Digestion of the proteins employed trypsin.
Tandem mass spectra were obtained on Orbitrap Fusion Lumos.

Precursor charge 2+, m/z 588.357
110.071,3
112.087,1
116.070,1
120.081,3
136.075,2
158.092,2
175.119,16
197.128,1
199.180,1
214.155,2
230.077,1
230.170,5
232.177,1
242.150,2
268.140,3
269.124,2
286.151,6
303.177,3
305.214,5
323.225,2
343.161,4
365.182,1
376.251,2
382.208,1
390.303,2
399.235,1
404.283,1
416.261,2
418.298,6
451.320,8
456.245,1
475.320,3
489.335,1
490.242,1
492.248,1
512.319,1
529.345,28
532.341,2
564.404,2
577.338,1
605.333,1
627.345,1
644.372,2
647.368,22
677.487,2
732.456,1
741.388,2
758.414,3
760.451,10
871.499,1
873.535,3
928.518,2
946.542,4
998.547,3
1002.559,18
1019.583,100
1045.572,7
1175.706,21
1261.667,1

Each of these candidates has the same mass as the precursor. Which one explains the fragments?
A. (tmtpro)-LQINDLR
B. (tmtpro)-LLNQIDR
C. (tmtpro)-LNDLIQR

Pick C, (tmtpro)-LNDLIQR.

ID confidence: confident, 99%
Ions assigned: imm R-NH3 112.087; y1-NH3 158.092; y1 175.119; y2-NH3 286.151; y2 303.177; intact tag 305.214; int NDL 343.161; a1 390.303; y3-NH3 399.235; y3 416.261; b1 418.298; int NDLI 456.245; y4-NH3 512.319; y4 529.345; b2 532.341; y5-NH3 627.345; y5 644.372; b3 647.368; a4 732.456; y6-NH3 741.388; y6 758.414; b4 760.451; b5 873.535; p 1175.706